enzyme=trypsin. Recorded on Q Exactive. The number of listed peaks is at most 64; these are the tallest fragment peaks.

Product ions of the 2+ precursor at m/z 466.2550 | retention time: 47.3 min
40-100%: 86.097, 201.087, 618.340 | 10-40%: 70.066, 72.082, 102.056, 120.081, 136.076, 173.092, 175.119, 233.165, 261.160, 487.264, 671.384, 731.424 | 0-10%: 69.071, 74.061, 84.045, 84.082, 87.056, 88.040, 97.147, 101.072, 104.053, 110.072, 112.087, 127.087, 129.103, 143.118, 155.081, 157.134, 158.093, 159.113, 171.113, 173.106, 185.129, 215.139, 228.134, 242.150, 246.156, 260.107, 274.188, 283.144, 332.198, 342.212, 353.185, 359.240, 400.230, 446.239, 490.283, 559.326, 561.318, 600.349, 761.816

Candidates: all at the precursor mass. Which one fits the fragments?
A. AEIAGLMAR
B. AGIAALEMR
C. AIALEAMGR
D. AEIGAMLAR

Candidate D, AEIGAMLAR. b and y ions matched: 6 for A, 2 for B, 2 for C and 8 for D.

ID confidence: very strong, 99%
Peak assignments:
m/z 84.045: imm. E-18
m/z 86.097: imm. L/I
m/z 102.056: imm. E
m/z 104.053: imm. M
m/z 112.087: imm. R-17
m/z 143.118: IG-28 internal
m/z 157.134: LA-28 internal
m/z 158.093: y1-17
m/z 171.113: IG internal
m/z 173.092: a2
m/z 175.119: y1
m/z 185.129: LA internal
m/z 201.087: b2
m/z 242.150: IGA internal
m/z 246.156: y2
m/z 260.107: GAM internal
m/z 342.212: y3-17
m/z 353.185: b4-18
m/z 359.240: y3
m/z 490.283: y4
m/z 561.318: y5
m/z 618.340: y6
m/z 731.424: y7
Further peaks fit a co-eluting peptide: FIAISPAGR/2 at m/z 466.27, with b2 261.160, b3 332.198, y4 400.230, y5 487.264, y6 600.349, y7 671.384